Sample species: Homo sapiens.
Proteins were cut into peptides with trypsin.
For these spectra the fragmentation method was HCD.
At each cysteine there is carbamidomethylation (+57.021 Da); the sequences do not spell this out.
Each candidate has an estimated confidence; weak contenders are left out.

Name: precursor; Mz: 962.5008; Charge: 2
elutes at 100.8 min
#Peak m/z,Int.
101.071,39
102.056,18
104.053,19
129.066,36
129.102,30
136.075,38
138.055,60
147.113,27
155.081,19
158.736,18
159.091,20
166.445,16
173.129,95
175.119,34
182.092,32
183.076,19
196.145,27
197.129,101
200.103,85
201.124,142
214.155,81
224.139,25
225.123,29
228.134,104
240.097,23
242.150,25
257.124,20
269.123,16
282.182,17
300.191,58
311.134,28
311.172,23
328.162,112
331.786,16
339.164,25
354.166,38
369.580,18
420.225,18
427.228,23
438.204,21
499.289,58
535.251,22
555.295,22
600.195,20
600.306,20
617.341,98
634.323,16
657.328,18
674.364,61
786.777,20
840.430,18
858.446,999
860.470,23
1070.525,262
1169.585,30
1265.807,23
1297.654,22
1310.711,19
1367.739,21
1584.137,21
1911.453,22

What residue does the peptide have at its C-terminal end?
Arginine (R)

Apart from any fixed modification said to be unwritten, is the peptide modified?
No, nothing to report.

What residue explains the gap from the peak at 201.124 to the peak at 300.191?
The interval measures 99.067 and matches valine (V), residue mass 99.068.

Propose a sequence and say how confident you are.
SLVQAQQVPDPSGPPTFR
Estimated probability: 99%
Next best: -

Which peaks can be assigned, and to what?
- immonium Q, 101.071
- int GP, 155.081
- a2, 173.129
- y1, 175.119
- int VP, 197.129
- int QA, 200.103
- b2, 201.124
- int VQ, 228.134
- int QQ, 257.124
- b3-H2O, 282.182
- b3, 300.191
- int QAQ, 328.162
- int PSGP, 339.164
- int VQAQ, 427.228
- b5, 499.289
- y5, 617.341
- y6-NH3, 657.328
- y6, 674.364
- y8-H2O, 840.430
- y8, 858.446
- y10, 1070.525
- y11, 1169.585
- y12, 1297.654

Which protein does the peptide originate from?
Rho guanine nucleotide exchange factor 15 (ARHGEF15, O94989), residues 691 to 708.

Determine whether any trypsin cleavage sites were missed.
No site was missed.